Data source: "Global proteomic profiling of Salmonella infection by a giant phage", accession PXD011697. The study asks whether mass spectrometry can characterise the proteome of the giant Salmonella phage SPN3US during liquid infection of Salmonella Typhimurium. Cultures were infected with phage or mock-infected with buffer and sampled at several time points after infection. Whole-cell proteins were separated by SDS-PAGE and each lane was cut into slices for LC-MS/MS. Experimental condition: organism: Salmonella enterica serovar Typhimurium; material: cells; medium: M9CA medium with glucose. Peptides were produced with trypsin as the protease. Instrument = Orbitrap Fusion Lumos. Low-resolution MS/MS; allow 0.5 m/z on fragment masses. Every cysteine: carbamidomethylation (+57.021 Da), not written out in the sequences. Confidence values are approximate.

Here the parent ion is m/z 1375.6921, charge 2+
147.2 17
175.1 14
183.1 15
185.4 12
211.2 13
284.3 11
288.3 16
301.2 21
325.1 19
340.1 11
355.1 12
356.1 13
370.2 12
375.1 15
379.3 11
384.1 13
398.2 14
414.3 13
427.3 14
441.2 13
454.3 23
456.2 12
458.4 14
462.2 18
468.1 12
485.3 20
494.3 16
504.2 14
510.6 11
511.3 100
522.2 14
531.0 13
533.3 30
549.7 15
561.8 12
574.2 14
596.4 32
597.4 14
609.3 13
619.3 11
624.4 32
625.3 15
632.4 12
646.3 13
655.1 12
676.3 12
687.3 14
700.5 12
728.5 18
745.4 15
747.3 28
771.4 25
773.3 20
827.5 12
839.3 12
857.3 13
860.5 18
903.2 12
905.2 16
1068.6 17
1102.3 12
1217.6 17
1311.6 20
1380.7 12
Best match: (+26.02)-LANEGIFTQQELYDELLTLADEAK (fairly confident, 90%)
Mods: an acetaldehyde adduct on the N-terminus
Theoretical neutral mass: 2749.3698 Da
Mass error: -0.1 ppm
Order taken from the database: L1-A2, T8-L12, D14-L16, D21-A23
Fragment assignments:
147.2 → y1
183.1 → a2
211.2 → b2
325.1 → b3
454.3 → b4
462.2 → y4
494.3 → b5-NH3
511.3 → b5
533.3 → y5
596.4 → a6
624.4 → b6
625.3 → b6 iso1
646.3 → y6
747.3 → y7
771.4 → b7
860.5 → y8
1217.6 → y11
1380.7 → y12